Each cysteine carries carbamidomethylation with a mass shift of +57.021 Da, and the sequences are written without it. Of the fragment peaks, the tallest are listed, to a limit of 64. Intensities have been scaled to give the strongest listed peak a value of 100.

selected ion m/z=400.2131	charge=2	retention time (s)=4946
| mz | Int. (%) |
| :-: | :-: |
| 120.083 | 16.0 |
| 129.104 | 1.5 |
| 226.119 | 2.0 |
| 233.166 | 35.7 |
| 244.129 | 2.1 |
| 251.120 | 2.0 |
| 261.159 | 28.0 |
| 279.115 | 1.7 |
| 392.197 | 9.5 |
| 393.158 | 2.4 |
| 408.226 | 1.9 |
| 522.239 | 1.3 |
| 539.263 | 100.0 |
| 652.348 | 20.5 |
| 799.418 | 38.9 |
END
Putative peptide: SHGTRNK
Confidence: 0.25
Other contenders: none of these, probability 0.75
Precursor neutral mass: 798.412 Da
Peaks accounted for:
539.263 → b5
799.418 → parent
261.159 → y2
244.129 → y2-NH3
129.104 → y1-H2O
522.239 → b5-NH3

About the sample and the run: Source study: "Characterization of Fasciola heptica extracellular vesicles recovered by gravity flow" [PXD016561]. Species: Fasciola hepatica. The digestion used trypsin.